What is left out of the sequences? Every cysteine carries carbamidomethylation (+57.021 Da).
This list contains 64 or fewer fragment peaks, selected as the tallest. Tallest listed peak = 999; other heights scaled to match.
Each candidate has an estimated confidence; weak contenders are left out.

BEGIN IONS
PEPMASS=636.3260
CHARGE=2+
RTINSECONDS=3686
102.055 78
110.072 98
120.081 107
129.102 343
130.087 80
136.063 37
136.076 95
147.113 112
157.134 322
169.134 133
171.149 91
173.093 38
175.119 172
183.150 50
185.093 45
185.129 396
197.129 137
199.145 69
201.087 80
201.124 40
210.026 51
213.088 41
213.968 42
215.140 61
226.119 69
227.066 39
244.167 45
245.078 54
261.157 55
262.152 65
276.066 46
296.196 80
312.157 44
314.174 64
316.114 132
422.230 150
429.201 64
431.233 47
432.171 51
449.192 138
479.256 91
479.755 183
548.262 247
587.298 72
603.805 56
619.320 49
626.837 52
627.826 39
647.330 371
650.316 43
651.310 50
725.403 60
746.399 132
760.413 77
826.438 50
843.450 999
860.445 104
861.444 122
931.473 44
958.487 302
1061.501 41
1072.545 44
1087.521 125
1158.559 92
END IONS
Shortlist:
1. IAEDPVVVCNR 0.99
Modifications: only the fixed ones; Calculated mass: 1270.6340 Da; Mass error: +2.7 ppm; Share of listed intensity explained: 64%; Source protein: Zinc finger CHCC-type domain-containing protein (DPMN_035591, A0A9D4M7U7); Residues: 72-82; Precursor neutral mass: 1270.637 Da; Specificity: one end was not made by the enzyme
Fragment ions: [(843.450, "y7"), (185.129, "b2"), (647.330, "y5"), (157.134, "a2"), (958.487, "y8"), (548.262, "y4"), (175.119, "y1"), (422.230, "y7^2"), (449.192, "y3"), (197.129, "int PV"), (169.134, "int PV-CO"), (316.114, "int AED"), (746.399, "y6"), (1087.521, "y9"), (1158.559, "y10"), (171.149, "int VV-CO"), (201.087, "int AE"), (296.196, "int PVV"), (102.055, "imm. E"), (199.145, "int VV"), (314.174, "b3"), (429.201, "b4"), (245.078, "int ED"), (432.171, "y3-NH3"), (185.093, "int DP-CO"), (312.157, "int DPV"), (213.088, "int DP"), (227.066, "int ED-H2O"), (173.093, "int AE-CO")]

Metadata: The sample analysed here came from Dreissena rostriformis bugensis. Recorded for this sample: material: digestive gland. Protease used: trypsin. Measurements were performed with Q Exactive HF-X as the instrument.